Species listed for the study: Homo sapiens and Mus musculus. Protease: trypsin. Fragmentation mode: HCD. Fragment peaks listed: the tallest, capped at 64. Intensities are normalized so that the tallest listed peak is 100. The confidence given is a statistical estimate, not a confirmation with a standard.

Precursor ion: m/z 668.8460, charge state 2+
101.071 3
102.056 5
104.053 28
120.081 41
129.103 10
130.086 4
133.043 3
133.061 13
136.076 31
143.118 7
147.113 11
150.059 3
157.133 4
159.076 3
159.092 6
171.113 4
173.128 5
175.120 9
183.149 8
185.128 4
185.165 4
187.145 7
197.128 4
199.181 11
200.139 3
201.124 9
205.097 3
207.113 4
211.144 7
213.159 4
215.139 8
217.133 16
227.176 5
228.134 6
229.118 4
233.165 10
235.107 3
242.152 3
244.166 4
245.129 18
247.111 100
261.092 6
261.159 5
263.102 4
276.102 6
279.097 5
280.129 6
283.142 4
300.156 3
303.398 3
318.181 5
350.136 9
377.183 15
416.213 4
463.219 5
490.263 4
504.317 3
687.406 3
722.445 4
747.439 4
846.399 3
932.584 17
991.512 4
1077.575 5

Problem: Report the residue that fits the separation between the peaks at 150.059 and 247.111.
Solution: Subtraction gives 97.052, which matches the residue mass of proline (P) (97.053).

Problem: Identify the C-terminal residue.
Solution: Residue: methionine (M).

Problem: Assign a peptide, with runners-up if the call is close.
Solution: YDALITSNLVPM, probability 99%

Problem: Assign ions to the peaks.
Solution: 104.053 -> Imm-M | 136.076 -> Imm-Y | 150.059 -> y1 | 247.111 -> y2 | 279.097 -> b2 | 300.156 -> int. DAL | 350.136 -> b3 | 416.213 -> int. ITSN | 463.219 -> b4 | 991.512 -> b9